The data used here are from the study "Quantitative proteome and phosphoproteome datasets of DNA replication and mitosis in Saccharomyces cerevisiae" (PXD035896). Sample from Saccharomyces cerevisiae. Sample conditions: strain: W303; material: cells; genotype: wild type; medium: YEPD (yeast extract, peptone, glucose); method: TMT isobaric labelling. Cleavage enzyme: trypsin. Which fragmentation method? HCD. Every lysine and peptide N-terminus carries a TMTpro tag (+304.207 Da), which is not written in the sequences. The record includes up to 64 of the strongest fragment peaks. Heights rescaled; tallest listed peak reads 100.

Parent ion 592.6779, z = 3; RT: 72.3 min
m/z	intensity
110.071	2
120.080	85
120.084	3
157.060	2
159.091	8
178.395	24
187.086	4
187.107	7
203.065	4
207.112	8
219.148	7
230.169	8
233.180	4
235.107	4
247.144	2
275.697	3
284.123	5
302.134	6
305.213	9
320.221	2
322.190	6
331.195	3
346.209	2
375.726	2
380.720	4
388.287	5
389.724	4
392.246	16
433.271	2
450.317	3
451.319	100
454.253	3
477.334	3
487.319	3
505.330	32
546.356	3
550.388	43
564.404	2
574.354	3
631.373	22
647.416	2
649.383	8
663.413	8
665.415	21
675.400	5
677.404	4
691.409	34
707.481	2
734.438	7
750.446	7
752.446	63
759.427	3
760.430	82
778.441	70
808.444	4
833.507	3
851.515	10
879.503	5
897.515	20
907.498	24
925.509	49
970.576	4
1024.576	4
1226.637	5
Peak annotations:
* 120.080 = F immonium
* 159.091 = W immonium
* 187.107 = internal VS
* 203.065 = internal SD
* 207.112 = internal SF-28
* 219.148 = internal FV-28
* 235.107 = internal SF
* 247.144 = internal FV
* 275.697 = y2^2+
* 284.123 = internal VSD-18
* 302.134 = internal VSD
* 305.213 = cleaved tag
* 392.246 = b1
* 451.319 = y1
* 477.334 = a2
* 487.319 = b2-18
* 505.330 = b2
* 550.388 = y2
* 663.413 = a3
* 665.415 = y3
* 691.409 = b3
* 734.438 = y4-18
* 750.446 = a4
* 752.446 = y4
* 760.430 = b4-18
* 778.441 = b4
* 833.507 = y5-18
* 851.515 = y5
* 897.515 = a5
* 907.498 = b5-18
* 925.509 = b5
* 1024.576 = b6
* 1226.637 = b8
Best hit: SLWSFVSDVK, secure, 99%
Molecular formula: C71[13C]14H132N14[15N]4O22
Monoisotopic mass: 1775.0115 Da
Precursor mass error: +0.2 ppm
Share of listed intensity explained: 83%
Bond coverage: 9 of 9
Source protein: Topoisomerase I damage affected protein 11 (TDA11, P38854)
Observed mass: 1775.012 Da
Stretches of unproven order: none